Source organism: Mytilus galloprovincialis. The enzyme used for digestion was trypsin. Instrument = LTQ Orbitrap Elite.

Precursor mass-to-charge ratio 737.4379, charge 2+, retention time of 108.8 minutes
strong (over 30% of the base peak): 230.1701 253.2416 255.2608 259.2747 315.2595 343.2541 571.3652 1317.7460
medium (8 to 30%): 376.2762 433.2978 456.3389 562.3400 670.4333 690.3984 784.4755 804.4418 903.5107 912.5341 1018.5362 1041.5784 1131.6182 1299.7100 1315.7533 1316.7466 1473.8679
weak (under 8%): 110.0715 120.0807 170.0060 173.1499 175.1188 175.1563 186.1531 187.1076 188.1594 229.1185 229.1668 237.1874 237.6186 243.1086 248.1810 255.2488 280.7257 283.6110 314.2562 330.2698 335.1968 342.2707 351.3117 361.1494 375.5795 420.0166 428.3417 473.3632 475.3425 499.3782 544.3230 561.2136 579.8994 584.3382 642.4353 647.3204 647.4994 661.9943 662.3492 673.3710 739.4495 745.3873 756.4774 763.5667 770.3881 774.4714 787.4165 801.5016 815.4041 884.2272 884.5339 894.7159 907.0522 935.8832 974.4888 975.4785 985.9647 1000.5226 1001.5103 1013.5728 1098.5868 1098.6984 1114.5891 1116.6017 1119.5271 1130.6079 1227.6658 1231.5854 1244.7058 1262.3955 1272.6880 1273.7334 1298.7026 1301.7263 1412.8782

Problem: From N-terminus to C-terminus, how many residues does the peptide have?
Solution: Length: 9 residues.

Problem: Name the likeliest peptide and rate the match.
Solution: [+229.1629]-ILDVNQEGK[+229.1629]
Estimated confidence: confident

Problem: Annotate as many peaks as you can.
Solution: cleaved tag at 230.17 | a1 at 315.26 | b1 at 343.25 | y1 at 376.28 | a2 at 428.34 | y2 at 433.30 | b2 at 456.34 | y3 at 562.34 | b3 at 571.37 | a4 at 642.44 | b4 at 670.43 | y4-17 at 673.37 | y4 at 690.40 | a5 at 756.48 | b5 at 784.48 | y5-17 at 787.42 | y5 at 804.44 | y6 at 903.51 | b6 at 912.53 | y7-18 at 1000.52 | y7-17 at 1001.51 | y7 at 1018.54 | b7 at 1041.58 | y8-17 at 1114.59 | y8 at 1131.62 | parent at 1473.87

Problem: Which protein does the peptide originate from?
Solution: LTD domain-containing protein (MGAL_10B025541, A0A8B6BUK4), residues 804 to 812.

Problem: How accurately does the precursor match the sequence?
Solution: With a calculated m/z of 737.4375, the error comes to +0.5 ppm.